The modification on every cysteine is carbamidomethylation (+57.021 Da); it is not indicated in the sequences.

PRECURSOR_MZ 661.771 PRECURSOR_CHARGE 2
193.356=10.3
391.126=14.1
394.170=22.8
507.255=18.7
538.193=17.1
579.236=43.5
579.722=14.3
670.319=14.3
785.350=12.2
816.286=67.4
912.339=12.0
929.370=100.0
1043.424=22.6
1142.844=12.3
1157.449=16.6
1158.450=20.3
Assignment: M[Oxidation]NEFDYINNF [confident]
Modified residues: oxidation on M1; Molecular formula: C59H79N13O20S; Calculated mass: 1321.5285 Da; Bond coverage: 7 of 9; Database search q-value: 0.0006; Protein: Merozoite surface protein MSA180 (PF3D7_1014100, Q8IJQ4); Stretches of unproven order: M1-E3
Peak identities:
y3 394.17
y4 507.26
y5 670.32
y6 785.35
b3 391.13
b4 538.19
b6 816.29
b7 929.37
b8 1043.42
b9 1157.45
b7-17 912.34
b9 isotope 1158.45

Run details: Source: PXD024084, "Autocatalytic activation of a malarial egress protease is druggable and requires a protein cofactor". This sample is of Plasmodium falciparum 3D7 origin. Sample details: material: schizonts (in human erythrocytes); extract: anti-HA immunoprecipitate, SDS-PAGE gel band; fraction: gel band I. Digestion was done with trypsin. The instrument was Orbitrap Fusion Lumos, and the fragmentation method was CID.